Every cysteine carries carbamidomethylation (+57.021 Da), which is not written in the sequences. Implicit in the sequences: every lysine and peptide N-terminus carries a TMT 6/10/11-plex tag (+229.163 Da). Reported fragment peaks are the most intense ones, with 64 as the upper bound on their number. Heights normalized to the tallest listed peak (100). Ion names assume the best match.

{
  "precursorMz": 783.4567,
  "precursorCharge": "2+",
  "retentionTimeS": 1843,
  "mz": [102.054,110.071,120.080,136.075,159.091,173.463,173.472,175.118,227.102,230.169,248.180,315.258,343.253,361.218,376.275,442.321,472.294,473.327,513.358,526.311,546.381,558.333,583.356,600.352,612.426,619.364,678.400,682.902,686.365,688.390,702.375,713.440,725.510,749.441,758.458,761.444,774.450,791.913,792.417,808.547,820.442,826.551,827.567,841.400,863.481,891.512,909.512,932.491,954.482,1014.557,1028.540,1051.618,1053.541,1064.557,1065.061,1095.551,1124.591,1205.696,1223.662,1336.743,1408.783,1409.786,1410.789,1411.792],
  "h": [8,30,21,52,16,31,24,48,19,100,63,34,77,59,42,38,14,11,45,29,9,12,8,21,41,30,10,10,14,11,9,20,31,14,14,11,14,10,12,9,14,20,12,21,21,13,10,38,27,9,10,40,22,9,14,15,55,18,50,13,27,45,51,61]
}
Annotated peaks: [(136.08, "imm(Y)"), (175.12, "y1"), (230.17, "cleaved tag"), (315.26, "a1"), (343.25, "b1"), (361.22, "y3"), (442.32, "b2"), (513.36, "b3"), (612.43, "b4"), (725.51, "b5"), (774.45, "prec-H2O++"), (808.55, "b6-H2O"), (826.55, "b6"), (841.40, "y7"), (954.48, "y8"), (1124.59, "y10"), (1205.70, "b9"), (1223.66, "y11")]
Sequence: LVAVLTYTDSVR
How sure: confident, 99%
PTMs: only the fixed ones
Molecular formula: C68[13C]4H121N16[15N]O21
Calculated mass: 1564.9027 Da
Intensity explained: 44%
Bond coverage: 8 of 11
Organism: Chaetomium thermophilum
Observed mass: 1564.899 Da
Residues the ladder does not order: Y7-D9, S10-V11

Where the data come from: Sample organism: Thermochaetoides thermophila. Sample conditions: strain: CGMCC 3.17990; material: mycelium; medium: CCM medium; time: 3 days growth; temperature: 30, 50 and 55 °C mixed in one TMT set; fraction: 7. The proteins had been digested by trypsin. Spectra were recorded on Q Exactive Plus using HCD fragmentation.